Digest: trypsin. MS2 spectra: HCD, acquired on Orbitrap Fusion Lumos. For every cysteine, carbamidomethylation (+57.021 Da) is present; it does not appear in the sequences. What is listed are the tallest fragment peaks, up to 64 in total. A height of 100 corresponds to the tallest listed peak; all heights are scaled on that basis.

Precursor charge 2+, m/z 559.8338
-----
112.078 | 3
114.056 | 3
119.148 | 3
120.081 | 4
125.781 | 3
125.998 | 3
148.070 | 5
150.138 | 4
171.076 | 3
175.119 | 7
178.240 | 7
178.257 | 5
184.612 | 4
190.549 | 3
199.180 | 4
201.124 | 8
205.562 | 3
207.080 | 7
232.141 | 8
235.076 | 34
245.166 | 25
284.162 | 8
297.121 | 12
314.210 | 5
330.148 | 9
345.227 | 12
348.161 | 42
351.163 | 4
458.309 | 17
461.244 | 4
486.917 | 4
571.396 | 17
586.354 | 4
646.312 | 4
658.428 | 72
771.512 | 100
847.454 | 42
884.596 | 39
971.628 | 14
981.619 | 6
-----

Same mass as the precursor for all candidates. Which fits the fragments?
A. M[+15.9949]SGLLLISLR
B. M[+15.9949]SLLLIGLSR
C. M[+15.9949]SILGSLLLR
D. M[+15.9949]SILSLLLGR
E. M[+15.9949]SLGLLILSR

D = M[+15.9949]SILSLLLGR.

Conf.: high
Ions assigned:
171.08 → b2-CH4SO
175.12 → y1
201.12 → int(SI)
207.08 → a2
232.14 → y2
235.08 → b2
284.16 → b3-CH4SO
314.21 → int(SIL)
330.15 → b3-H2O
345.23 → y3
348.16 → b3
458.31 → y4
461.24 → b4
571.40 → y5
658.43 → y6
771.51 → y7
884.60 → y8
971.63 → y9